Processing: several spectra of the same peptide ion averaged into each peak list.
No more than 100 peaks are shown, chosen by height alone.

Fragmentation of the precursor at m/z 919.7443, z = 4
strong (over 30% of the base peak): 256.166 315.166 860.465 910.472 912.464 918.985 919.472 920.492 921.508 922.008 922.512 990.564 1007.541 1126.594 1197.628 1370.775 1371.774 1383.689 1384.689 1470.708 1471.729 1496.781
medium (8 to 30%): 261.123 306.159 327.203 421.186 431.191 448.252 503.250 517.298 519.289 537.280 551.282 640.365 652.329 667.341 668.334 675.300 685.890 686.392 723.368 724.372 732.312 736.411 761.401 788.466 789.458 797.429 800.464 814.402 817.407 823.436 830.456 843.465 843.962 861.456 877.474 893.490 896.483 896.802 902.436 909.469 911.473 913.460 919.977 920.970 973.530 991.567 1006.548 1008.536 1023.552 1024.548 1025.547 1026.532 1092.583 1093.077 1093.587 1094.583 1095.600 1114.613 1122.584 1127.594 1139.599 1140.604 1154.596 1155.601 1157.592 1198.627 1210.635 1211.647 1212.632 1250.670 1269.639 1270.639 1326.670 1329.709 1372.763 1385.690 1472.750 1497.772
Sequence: LNVPENPIIPYIEGDGIGVDVTPAMLKVVDAAVEK
How sure: near certain, 99%
Theoretical neutral mass: 3674.9481 Da
Protein's organism: Escherichia coli
What each peak is: y18^2 at 921.51, y18^2 13C at 922.01, b9 at 990.56, y13 at 1370.78, y18^2 13C2 at 922.51, y13 13C at 1371.77, b8-NH3 at 860.47, y29-NH3^2 at 1496.78, b9 13C at 991.57, y16^2 at 843.47, y13^2 at 685.89, y22^2 13C2 at 1093.59, y16^2 13C at 843.96, y13^2 13C at 686.39, b6 at 667.34, b9-NH3 at 973.53, y22^2 at 1092.58, int. PENPI at 551.28, int. PYIEGD at 675.30, b3 at 327.20, b11 at 1250.67, y5 at 517.30, b8 at 877.47, int. PYIE at 503.25, b8-NH3 13C at 861.46, y14^2 at 736.41, y20^2 at 1006.55, y22^2 13C at 1093.08, y8 at 830.46, y13 13C2 at 1372.76, b6 13C at 668.33

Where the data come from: The sample derives from Escherichia coli. The fragmentation method was HCD.